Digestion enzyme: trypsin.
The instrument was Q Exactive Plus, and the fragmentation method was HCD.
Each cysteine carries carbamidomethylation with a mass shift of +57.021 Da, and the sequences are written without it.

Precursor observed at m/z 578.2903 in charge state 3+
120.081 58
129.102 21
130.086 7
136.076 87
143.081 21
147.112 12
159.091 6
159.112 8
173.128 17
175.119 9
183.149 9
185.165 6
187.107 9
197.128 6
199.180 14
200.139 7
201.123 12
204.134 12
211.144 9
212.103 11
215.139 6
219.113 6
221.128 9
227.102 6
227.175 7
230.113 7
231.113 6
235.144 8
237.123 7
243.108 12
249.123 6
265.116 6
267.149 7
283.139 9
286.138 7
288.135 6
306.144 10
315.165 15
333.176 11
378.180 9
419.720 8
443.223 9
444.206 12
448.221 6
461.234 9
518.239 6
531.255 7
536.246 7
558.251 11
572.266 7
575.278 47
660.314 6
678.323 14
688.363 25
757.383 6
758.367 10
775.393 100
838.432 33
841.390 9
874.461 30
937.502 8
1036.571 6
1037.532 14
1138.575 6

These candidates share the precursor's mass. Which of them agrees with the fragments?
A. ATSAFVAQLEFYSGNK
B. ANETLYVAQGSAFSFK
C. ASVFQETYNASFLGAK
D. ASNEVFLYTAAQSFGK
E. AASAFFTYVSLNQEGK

Candidate E. A count of matched b and y ions gives 1 for A, 1 for B, 1 for C, 2 for D and 13 for E.

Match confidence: confident, 99%
Peak assignments: 120.081 is imm. F, 129.102 is y1-H2O, 130.086 is y1-NH3, 136.076 is imm. Y, 143.081 is b2, 147.112 is y1, 173.128 is internal SL-CO, 187.107 is y2-NH3, 201.123 is internal SL, 204.134 is y2, 212.103 is b3-H2O, 219.113 is internal AF, 221.128 is internal FT-CO, 230.113 is b3, 231.113 is internal FT-H2O, 237.123 is internal TY-CO, 243.108 is internal NQ, 249.123 is internal FT, 265.116 is internal TY, 283.139 is b4-H2O, 288.135 is internal SAF-H2O, 306.144 is internal SAF, 315.165 is y3-H2O, 333.176 is y3, 443.223 is y4-H2O, 444.206 is y4-NH3, 448.221 is b5, 461.234 is y4, 558.251 is y5-NH3, 575.278 is y5, 678.323 is b7-H2O, 688.363 is y6, 757.383 is y7-H2O, 758.367 is y7-NH3, 775.393 is y7, 841.390 is b8-H2O, 874.461 is y8, 1037.532 is y9, 1138.575 is y10